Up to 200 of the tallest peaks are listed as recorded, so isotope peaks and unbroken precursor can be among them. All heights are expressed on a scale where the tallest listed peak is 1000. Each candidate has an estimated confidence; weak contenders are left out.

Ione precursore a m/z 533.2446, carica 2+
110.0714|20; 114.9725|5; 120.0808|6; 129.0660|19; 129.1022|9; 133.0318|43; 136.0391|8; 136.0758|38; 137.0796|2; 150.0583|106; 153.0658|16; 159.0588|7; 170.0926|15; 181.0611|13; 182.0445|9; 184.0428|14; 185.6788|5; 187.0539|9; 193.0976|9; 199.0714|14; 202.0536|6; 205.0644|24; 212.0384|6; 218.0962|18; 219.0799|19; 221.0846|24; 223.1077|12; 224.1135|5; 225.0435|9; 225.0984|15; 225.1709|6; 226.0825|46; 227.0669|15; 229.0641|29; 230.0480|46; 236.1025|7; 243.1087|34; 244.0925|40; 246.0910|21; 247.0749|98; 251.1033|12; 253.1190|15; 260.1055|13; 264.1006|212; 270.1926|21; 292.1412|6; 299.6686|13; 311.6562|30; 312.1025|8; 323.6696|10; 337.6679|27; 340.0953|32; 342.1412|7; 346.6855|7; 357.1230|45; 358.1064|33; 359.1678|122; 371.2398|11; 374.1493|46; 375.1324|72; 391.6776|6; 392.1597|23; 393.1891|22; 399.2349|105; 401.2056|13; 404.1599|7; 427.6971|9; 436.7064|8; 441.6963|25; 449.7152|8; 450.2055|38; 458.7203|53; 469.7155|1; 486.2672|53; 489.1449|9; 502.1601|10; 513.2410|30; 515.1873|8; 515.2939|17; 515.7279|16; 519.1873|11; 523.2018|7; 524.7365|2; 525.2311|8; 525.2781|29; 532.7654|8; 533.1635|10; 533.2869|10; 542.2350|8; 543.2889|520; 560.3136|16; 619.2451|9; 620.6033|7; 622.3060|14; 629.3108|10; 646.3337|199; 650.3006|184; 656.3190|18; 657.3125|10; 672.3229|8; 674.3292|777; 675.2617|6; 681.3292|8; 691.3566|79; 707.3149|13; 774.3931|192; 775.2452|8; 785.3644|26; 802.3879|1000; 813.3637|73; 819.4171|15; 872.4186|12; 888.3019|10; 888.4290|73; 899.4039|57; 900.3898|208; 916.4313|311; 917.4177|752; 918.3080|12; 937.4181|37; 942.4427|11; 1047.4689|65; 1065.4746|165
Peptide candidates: {"RLESGMQNM": "99%"}
Mods: none
Elemental formula: C41H72N14O15S2
Share of listed intensity explained: 61%
Cleavages seen: 7 of 8
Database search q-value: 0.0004
Source protein: Keratin, type II cytoskeletal 8 (KRT8, P05787)
Protein positions: 401-409
Organism: Homo sapiens
Precursor neutral mass: 1064.475 Da
Order not shown by the fragments: R1-L2
Labelled peaks: y(1) = 150.06, internal QN = 243.11, y(2)-H2O = 246.09, y(2)-NH3 = 247.07, internal MQ = 260.11, y(2) = 264.10, b(2) = 270.19, b(6)^2 = 337.67, a(3) = 371.24, y(3)-H2O = 374.15, y(3)-NH3 = 375.13, y(3) = 392.16, b(3) = 399.23, internal SGMQ = 404.16, b(8)-H2O^2 = 449.72, b(8)-NH3^2 = 450.21, b(8)^2 = 458.72, b(4) = 486.27, a(5) = 515.29, y(4) = 523.20, precursor-NH3^2 = 524.74, b(5)-H2O = 525.28, b(5) = 543.29, a(6) = 646.33, b(6)-H2O = 656.32, b(6) = 674.33, a(7) = 774.39, b(7)-NH3 = 785.36, b(7) = 802.39, b(8)-NH3 = 899.40, b(8) = 916.43, precursor = 1065.47

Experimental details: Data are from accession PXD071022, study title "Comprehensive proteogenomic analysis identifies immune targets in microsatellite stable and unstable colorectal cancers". Sample source (organism): Homo sapiens. Conditions of this sample: material: primary tumor tissue (colon); clinical group: mucinous adenocarcinoma; extract: HLA class I peptides (W6/32 immunoprecipitation). Prep note: protease digestion skipped. The experiment used Orbitrap Ascend as its mass spectrometer.